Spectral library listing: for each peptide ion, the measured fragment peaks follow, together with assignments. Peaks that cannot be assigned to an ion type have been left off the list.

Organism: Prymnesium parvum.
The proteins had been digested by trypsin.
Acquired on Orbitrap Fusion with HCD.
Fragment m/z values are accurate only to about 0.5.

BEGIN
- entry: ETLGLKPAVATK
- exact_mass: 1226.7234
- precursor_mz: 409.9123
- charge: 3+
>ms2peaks
* 129.13,1.000 [y1-H2O]
* 147.14,0.171 [y1]
* 203.07,0.071 [a2]
* 213.09,0.070 [b2-H2O]
* 230.15,0.043 [y2-H2O]
* 248.16,0.143 [y2]
* 319.29,0.150 [y3]
* 357.70,0.062 [y7^2]
* 383.23,0.144 [b4-H2O]
* 400.29,0.064 [y4-H2O]
* 442.89,0.075 [y9^2]
* 489.33,0.067 [y5]
* 568.34,0.065 [y6-H2O]
* 586.40,0.577 [y6]
* 714.57,0.087 [y7]
END
Posterior probability: 99%

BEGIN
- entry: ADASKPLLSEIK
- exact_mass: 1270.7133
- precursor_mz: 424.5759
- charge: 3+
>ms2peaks
* 129.09,1.000 [y1-H2O]
* 147.10,0.201 [y1]
* 159.07,0.275 [a2]
* 187.09,0.250 [b2]
* 260.21,0.160 [y2]
* 371.23,0.027 [y3-H2O]
* 400.25,0.023 [y7^2]
* 464.35,0.025 [y8^2]
* 476.26,0.117 [y4]
* 589.35,0.083 [y5]
* 702.53,0.050 [y6]
* 799.51,0.417 [y7]
END
Posterior probability: 99%

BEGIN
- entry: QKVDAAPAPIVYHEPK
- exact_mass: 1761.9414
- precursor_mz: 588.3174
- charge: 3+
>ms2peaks
* 147.11,0.181 [y1]
* 239.21,0.362 [b2-H2O]
* 240.13,0.407 [b2-NH3]
* 244.19,0.604 [y2]
* 355.21,0.187 [y3-H2O]
* 491.79,0.551 [y8^2]
* 507.29,0.195 [b14^3]
* 510.28,0.219 [y4]
* 595.33,0.455 [b6-H2O]
* 596.30,0.536 [b6-NH3]
* 613.42,0.368 [b6]
* 673.33,0.499 [y5]
* 763.46,0.218 [b8-H2O]
* 772.44,0.772 [y6]
* 773.44,0.172 [y6 iso1]
* 781.38,0.207 [b8]
* 885.53,0.270 [y7]
* 982.59,1.000 [y8]
* 983.59,0.322 [y8 iso1]
* 1150.66,0.293 [y10]
END
Posterior probability: 99%